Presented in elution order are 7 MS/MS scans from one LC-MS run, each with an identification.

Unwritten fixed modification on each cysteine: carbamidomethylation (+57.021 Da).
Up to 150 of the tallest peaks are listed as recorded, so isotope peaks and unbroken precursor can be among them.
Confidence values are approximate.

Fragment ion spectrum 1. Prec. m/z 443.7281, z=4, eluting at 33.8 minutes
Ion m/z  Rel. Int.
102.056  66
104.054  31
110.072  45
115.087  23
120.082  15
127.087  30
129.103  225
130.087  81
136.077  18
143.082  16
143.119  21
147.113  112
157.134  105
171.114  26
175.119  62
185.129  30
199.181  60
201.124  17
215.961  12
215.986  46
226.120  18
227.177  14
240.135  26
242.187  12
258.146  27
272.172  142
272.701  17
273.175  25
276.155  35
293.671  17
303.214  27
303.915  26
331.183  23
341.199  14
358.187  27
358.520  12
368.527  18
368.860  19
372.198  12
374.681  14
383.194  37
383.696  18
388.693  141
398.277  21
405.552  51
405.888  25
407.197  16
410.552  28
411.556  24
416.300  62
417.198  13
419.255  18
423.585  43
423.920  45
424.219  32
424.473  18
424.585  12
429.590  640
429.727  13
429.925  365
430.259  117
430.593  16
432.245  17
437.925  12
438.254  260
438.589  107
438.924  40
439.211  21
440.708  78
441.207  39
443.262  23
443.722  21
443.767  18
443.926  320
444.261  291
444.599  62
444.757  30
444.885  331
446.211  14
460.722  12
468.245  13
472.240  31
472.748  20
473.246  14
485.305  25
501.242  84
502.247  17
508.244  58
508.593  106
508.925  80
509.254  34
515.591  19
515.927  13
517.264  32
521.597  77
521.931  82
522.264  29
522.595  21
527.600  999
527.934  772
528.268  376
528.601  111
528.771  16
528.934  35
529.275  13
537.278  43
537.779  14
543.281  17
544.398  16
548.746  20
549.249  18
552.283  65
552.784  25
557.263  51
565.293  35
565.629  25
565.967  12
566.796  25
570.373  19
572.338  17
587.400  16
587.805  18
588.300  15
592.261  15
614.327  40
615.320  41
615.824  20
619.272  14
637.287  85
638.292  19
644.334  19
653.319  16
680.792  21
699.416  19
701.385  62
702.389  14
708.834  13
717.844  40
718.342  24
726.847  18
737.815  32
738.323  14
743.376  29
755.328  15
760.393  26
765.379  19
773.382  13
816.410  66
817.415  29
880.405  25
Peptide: NIDRTDLQTITNDPR (0.90)
Backbone bonds with an ion: 7 of 14
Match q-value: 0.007
Order not shown by the fragments: N1-I2, D3-L7, I10-T11, N12-D13
What each peak is: y1+ = 175.119, y2+ = 272.172, y2+ M+1 = 273.175, y6++ = 358.187, y8++ = 472.748, y8++ M+1 = 473.246, y4+ = 501.242, y4+ M+1 = 502.247, y13+++ = 515.591, y13+++ M+1 = 515.927, y7+ = 816.410, y7+ M+1 = 817.415

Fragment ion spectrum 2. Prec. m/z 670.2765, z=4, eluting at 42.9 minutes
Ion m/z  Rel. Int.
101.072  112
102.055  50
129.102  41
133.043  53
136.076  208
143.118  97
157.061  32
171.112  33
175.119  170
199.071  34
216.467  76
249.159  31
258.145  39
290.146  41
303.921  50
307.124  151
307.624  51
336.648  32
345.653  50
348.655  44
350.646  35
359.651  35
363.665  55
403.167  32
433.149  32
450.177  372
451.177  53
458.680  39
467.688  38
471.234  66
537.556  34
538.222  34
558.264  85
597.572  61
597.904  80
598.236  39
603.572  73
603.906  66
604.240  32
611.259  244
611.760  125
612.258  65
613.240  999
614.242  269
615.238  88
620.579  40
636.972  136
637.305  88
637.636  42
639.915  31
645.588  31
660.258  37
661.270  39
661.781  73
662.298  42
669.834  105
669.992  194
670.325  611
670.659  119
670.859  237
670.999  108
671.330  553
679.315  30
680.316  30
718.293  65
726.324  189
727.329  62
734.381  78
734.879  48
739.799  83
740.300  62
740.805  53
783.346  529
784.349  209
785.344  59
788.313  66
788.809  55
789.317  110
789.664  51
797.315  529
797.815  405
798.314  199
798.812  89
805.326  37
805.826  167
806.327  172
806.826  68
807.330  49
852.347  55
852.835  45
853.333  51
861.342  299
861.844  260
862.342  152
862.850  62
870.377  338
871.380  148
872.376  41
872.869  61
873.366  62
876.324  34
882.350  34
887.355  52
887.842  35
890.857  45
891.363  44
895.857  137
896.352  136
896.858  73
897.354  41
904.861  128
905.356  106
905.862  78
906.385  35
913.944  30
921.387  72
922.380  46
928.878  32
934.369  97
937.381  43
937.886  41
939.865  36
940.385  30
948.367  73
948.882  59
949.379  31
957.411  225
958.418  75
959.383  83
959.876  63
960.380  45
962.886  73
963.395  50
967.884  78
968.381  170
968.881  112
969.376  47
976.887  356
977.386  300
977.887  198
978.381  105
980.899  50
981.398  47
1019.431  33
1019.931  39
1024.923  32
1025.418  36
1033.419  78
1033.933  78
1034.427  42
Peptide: QRGESCSEMRPCDQSSGLYCDR (0.95)
Backbone bonds with an ion: 16 of 21
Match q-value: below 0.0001
Order not shown by the fragments: Q1-E4, M9-R10, P11-C12
What each peak is: a1+ = 101.072, immonium E = 102.055, immonium C(cam) = 133.043, immonium Y = 136.076, internal GL-CO = 143.118, internal GL = 171.112, y1+ = 175.119, internal SGL = 258.145, y2+ = 290.146, y4++ = 307.124, y4++ M+1 = 307.624, b6-H2O++ = 350.646, b6++ = 359.651, y5++ = 363.665, b7++ = 403.167, y3-NH3+ = 433.149, y3+ = 450.177, y3+ M+1 = 451.177, b8-H2O++ = 458.680, b8++ = 467.688, b4+ = 471.234, b5+ = 558.264, b15+++ = 603.572, b15+++ M+1 = 603.906, b15+++ M+2 = 604.240, b10++ = 611.259, b10++ M+1 = 611.760, b10++ M+2 = 612.258, y4+ = 613.240, y4+ M+1 = 614.242, b6+ = 718.293, y5+ = 726.324, y5+ M+1 = 727.329, b12++ = 739.799, b12++ M+1 = 740.300, b12++ M+2 = 740.805, y6+ = 783.346, y6+ M+1 = 784.349, b13++ = 797.315, b13++ M+1 = 797.815, b13++ M+2 = 798.314, b13++ M+3 = 798.812, b7+ = 805.326, b14-NH3++ = 852.835, b14-NH3++ M+1 = 853.333, b14++ = 861.342, b14++ M+1 = 861.844, b14++ M+2 = 862.342, b14++ M+3 = 862.850, y7+ = 870.377, y7+ M+1 = 871.380, y7+ M+2 = 872.376, y14++ = 872.869, y14++ M+1 = 873.366, b15-H2O++ = 895.857, b15-H2O++ M+1 = 896.352, b15-H2O++ M+2 = 896.858, b15-H2O++ M+3 = 897.354, b15++ = 904.861, b15++ M+1 = 905.356, b15++ M+2 = 905.862, y15-NH3++ = 928.878, b8+ = 934.369, y15++ = 937.381, y15++ M+1 = 937.886, b16-NH3++ = 939.865, y8-NH3+ = 940.385, b16++ = 948.367, y8+ = 957.411, y8+ M+1 = 958.418, b17-H2O++ = 967.884, b17-NH3++ = 968.381, b17-NH3++ M+1 = 968.881, b17-NH3++ M+2 = 969.376, b17++ = 976.887, b17++ M+1 = 977.386, b17++ M+2 = 977.887, b17++ M+3 = 978.381, y16++ = 980.899, y16++ M+1 = 981.398, b18-NH3++ = 1024.923, b18-NH3++ M+1 = 1025.418, b18++ = 1033.419

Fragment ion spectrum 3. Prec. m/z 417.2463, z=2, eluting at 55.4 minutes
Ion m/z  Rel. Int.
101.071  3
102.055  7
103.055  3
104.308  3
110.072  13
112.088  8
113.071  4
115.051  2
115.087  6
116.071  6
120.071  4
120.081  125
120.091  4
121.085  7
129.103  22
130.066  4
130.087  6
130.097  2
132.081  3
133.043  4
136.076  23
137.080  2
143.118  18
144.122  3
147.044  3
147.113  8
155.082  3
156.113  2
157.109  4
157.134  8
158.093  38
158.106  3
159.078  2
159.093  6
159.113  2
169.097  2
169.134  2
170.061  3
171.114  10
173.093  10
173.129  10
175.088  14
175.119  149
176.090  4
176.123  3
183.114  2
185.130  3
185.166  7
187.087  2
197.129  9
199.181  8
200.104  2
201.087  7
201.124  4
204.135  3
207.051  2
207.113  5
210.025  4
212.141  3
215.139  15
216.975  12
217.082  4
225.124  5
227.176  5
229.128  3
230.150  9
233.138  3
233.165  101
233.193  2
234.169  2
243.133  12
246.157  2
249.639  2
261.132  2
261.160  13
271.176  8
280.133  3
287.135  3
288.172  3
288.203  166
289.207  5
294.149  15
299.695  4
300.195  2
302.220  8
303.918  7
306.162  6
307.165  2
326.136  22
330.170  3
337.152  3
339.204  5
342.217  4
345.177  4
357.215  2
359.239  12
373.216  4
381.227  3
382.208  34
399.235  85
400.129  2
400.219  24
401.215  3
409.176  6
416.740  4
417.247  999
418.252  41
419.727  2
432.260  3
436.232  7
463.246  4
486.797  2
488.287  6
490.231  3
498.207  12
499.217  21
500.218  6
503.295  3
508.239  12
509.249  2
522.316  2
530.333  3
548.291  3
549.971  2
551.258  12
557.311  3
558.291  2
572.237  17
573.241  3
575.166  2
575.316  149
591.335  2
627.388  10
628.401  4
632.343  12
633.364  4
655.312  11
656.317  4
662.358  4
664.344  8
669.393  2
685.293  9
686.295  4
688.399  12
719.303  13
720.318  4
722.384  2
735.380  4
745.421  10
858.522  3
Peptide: TKTASGIR (0.85); or other (0.15)
Backbone bonds with an ion: 5 of 7
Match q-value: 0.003
Order not shown by the fragments: T1-K2, S5-G6
What each peak is: immonium R-NH3 = 112.088, y1-H2O+ = 157.109, y1-NH3+ = 158.093, y1+ = 175.119, y1+ M+1 = 176.123, b2-H2O+ = 212.141, b2+ = 230.150, y2-NH3+ = 271.176, y2+ = 288.203, y2+ M+1 = 289.207, precursor++ = 417.247, y4+ = 432.260, y5+ = 503.295

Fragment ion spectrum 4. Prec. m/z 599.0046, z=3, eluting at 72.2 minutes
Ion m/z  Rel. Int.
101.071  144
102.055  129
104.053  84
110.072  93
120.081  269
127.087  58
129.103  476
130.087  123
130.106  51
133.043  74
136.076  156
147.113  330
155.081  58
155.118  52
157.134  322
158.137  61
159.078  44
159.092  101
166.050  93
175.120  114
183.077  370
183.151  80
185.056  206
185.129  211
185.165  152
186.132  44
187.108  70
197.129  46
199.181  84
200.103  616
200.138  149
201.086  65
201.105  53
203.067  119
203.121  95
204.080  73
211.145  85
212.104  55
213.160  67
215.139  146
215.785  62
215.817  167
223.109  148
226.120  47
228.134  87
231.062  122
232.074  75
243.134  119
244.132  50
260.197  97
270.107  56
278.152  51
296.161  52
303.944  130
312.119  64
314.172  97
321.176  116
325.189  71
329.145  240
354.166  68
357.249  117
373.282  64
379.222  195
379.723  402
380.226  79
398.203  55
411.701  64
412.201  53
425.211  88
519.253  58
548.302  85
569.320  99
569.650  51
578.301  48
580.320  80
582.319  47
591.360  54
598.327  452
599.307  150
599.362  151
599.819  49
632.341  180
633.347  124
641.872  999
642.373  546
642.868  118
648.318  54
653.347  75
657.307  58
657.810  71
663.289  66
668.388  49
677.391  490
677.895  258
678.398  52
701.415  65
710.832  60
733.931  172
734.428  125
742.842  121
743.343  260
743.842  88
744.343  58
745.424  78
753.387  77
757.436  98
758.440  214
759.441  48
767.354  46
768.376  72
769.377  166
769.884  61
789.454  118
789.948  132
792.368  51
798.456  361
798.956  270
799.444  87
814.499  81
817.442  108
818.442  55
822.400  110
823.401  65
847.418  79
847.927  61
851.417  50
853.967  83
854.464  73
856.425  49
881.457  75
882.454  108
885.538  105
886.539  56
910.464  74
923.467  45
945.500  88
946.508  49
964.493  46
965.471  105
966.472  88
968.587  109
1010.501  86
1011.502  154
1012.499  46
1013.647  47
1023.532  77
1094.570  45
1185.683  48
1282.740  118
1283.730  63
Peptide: AQEIAPGDKAIQAELLK (0.99)
Backbone bonds with an ion: 12 of 16
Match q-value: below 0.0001
Order not shown by the fragments: A1-Q2, G7-D8, Q12-E14
What each peak is: immonium Q = 101.071, immonium E = 102.055, y1-H2O+ = 129.103, y1-NH3+ = 130.087, y1-H2O+ M+1 = 130.106, y1+ = 147.113, b2-NH3+ = 183.077, b2+ = 200.103, b2+ M+1 = 201.105, internal APG = 226.120, y2+ = 260.197, internal PGD = 270.107, internal EIA-H2O = 296.161, b3-NH3+ = 312.119, internal EIA = 314.172, b3+ = 329.145, y3+ = 373.282, internal PGDK = 398.203, y12++ = 641.872, y12++ M+1 = 642.373, y13-H2O++ = 668.388, y13++ = 677.391, y13++ M+1 = 677.895, y13++ M+2 = 678.398, y6+ = 701.415, y14++ = 733.931, y14++ M+1 = 734.428, y15-H2O++ = 789.454, y15-NH3++ = 789.948, y15++ = 798.456, y15++ M+1 = 798.956, y7+ = 814.499, y16-NH3++ = 853.967, y16-NH3++ M+1 = 854.464, y8+ = 885.538, y8+ M+1 = 886.539, b9+ = 910.464, y9+ = 1013.647, y11+ = 1185.683, y12+ = 1282.740

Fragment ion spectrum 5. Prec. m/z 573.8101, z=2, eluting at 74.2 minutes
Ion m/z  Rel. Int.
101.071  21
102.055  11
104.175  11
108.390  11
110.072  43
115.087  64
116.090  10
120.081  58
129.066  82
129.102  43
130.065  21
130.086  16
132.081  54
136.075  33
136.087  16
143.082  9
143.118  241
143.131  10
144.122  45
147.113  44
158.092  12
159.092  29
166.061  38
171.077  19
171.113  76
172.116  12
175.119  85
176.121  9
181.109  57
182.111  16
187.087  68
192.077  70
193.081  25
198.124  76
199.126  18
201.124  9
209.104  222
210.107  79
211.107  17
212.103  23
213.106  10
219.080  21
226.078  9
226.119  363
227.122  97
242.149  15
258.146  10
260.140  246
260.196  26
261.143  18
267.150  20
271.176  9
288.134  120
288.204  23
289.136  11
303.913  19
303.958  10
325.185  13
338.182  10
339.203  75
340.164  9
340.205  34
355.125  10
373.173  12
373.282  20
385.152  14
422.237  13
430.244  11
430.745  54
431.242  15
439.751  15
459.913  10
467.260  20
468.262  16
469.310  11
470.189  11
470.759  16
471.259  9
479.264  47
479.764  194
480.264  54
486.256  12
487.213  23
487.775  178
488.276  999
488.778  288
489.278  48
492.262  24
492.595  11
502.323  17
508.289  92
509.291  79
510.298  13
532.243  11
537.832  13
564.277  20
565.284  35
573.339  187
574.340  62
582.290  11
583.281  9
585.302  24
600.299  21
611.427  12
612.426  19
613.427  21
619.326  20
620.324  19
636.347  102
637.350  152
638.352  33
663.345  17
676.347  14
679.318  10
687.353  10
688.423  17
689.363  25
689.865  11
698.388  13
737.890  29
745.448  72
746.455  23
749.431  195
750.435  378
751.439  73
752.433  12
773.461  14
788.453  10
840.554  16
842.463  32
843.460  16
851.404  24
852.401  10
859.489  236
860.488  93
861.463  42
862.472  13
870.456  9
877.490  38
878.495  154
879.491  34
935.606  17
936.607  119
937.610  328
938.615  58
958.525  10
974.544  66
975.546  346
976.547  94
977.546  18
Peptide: TWNGSVEILK (0.90)
Backbone bonds with an ion: 7 of 9
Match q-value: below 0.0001
Order not shown by the fragments: T1-W2, S5-V6
What each peak is: immonium E = 102.055, y1-H2O+ = 129.102, y1-NH3+ = 130.086, y1+ = 147.113, immonium W = 159.092, a2+ = 260.140, y2+ = 260.196, a2+ M+1 = 261.143, b2+ = 288.134, b2+ M+1 = 289.136, y3+ = 373.282, b3-NH3+ = 385.152, y8++ = 430.244, y4+ = 502.323, y6+ = 688.423, y7+ = 745.448, y7+ M+1 = 746.455, y8-NH3+ = 842.463, y8-NH3+ M+1 = 843.460, y8+ = 859.489, y8+ M+1 = 860.488

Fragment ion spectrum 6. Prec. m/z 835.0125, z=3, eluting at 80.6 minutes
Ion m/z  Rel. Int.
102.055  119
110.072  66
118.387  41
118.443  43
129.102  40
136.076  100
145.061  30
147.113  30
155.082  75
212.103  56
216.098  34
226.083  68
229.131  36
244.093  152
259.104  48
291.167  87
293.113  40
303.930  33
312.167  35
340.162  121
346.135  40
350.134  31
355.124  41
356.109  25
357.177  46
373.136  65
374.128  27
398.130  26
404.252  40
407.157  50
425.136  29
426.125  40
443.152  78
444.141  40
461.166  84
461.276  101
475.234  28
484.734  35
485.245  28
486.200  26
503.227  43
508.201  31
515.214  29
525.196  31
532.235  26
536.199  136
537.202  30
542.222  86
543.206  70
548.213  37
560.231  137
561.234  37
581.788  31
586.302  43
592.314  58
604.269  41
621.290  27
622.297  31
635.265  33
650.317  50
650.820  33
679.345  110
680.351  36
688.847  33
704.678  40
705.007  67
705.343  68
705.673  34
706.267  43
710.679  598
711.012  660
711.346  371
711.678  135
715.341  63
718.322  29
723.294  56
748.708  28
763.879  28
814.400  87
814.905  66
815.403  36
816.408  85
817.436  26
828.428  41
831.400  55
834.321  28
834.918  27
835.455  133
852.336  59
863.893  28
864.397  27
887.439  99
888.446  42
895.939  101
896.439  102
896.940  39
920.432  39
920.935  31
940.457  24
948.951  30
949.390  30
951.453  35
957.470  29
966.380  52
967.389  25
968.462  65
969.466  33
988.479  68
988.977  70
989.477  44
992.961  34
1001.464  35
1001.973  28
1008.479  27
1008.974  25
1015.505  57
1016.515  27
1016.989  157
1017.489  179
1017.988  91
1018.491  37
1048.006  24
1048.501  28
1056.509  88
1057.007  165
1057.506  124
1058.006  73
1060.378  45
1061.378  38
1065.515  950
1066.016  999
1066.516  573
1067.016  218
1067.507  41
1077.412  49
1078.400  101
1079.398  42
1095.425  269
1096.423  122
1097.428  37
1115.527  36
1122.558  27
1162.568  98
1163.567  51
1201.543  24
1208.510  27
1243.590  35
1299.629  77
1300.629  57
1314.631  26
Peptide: ECDHSQTDSLEDEEIETFYR (0.90)
Backbone bonds with an ion: 7 of 19
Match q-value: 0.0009
Order not shown by the fragments: E1-S9, L10-E11, D12-E13, F18-R20
What each peak is: a1+ = 102.055, immonium H = 110.072, immonium Y = 136.076, y3+ = 485.245, y4+ = 586.302, y5+ = 715.341, y6+ = 828.428, y7-NH3+ = 940.457, y7+ = 957.470, b9+ = 1060.378, b9+ M+1 = 1061.378, y9+ = 1201.543

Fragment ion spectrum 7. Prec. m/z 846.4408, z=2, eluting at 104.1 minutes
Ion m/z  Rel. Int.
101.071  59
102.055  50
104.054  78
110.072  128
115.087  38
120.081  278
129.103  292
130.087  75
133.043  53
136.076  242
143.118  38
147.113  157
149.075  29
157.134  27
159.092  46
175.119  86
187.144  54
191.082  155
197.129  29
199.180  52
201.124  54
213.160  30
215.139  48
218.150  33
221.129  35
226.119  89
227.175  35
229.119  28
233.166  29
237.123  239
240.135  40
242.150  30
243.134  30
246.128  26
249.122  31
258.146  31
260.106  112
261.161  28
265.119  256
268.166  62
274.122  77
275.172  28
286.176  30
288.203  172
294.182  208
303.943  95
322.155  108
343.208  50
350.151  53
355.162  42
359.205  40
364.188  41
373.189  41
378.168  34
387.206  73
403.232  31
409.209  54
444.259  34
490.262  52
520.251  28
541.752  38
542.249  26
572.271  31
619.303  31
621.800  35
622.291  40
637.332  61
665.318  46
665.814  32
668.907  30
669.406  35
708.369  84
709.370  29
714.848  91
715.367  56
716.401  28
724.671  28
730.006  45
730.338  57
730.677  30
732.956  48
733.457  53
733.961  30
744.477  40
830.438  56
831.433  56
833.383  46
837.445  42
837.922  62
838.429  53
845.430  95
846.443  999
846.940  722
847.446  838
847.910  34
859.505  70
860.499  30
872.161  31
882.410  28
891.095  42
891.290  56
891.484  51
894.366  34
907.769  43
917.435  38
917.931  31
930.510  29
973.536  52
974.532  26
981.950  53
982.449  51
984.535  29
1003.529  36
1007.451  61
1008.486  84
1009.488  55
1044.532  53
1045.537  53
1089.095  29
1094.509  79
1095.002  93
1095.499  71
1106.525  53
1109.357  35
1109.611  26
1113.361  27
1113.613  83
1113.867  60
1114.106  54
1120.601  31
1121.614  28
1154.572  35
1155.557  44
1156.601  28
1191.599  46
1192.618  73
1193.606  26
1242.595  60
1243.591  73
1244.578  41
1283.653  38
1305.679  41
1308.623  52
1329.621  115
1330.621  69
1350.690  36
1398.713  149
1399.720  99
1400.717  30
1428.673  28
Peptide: RFITLIDNFYDFK (0.99)
Backbone bonds with an ion: 7 of 12
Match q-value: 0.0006
Order not shown by the fragments: R1-I6
What each peak is: immonium F = 120.081, y1-H2O+ = 129.103, y1-NH3+ = 130.087, immonium Y = 136.076, y1+ = 147.113, y2+ = 294.182, y3+ = 409.209, y4+ = 572.271, b6+ = 744.477, y6+ = 833.383, precursor-H2O++ = 837.445, precursor-NH3++ = 837.922, precursor-NH3++ M+1 = 838.429, precursor++ = 846.443, precursor++ M+1 = 846.940, precursor++ M+2 = 847.446, b7+ = 859.505, b8+ = 973.536, b8+ M+1 = 974.532, b9+ = 1120.601, b9+ M+1 = 1121.614, b11+ = 1398.713, b11+ M+1 = 1399.720, b11+ M+2 = 1400.717

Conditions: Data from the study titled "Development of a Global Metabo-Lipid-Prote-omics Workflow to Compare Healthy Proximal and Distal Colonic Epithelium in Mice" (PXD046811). The sample is from Mus musculus. Conditions of this sample: genotype: wild type; health: healthy. Protein cleavage by trypsin. The instrument was Q Exactive HF-X, and the fragmentation method was HCD.